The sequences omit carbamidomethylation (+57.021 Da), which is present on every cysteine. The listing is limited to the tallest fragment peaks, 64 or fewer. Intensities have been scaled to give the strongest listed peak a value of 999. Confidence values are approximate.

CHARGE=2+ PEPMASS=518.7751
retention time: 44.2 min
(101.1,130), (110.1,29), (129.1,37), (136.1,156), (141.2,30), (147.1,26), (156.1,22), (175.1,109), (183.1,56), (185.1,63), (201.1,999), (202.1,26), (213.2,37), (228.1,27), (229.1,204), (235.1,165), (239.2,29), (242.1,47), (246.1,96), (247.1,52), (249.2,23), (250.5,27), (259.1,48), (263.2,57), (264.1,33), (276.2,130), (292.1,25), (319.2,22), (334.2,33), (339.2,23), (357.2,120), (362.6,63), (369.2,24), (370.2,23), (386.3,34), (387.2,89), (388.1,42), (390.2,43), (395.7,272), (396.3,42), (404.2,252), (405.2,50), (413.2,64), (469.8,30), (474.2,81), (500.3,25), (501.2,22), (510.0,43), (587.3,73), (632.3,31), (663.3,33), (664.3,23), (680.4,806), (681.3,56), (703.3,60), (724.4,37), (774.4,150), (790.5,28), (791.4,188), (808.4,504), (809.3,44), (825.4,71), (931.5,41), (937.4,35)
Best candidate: DLQYLQTR (99%)
Theoretical neutral mass: 1035.5349 Da
Precursor error: +0.7 ppm
Bonds covered: 5 of 7
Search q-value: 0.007
Source protein: Putative virion structural protein 5 (SPN3US_0051, G5DEE4)
Observed mass: 1035.536 Da
Order not fixed by the main ion series: D1-L2, Y4-L5
Peak assignments: Imm-Y = 136.1, y1 = 175.1, a2 = 201.1, b2 = 229.1, y2 = 276.2, b3-H2O = 339.2, b3 = 357.2, y3-H2O = 386.3, y3-NH3 = 387.2, y6-H2O(2+) = 395.7, y3 = 404.2, y3 iso1 = 405.2, y4-NH3 = 500.3, y5-NH3 = 663.3, y5 = 680.4, y5 iso1 = 681.3, y6-H2O = 790.5, y6-NH3 = 791.4, y6 = 808.4, y6 iso1 = 809.3

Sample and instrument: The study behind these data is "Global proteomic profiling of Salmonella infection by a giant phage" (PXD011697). organism=Salmonella phage SPN3US. Digested with trypsin. The instrument used was Orbitrap Fusion Lumos. Expect fragment mass errors of up to 0.5 m/z.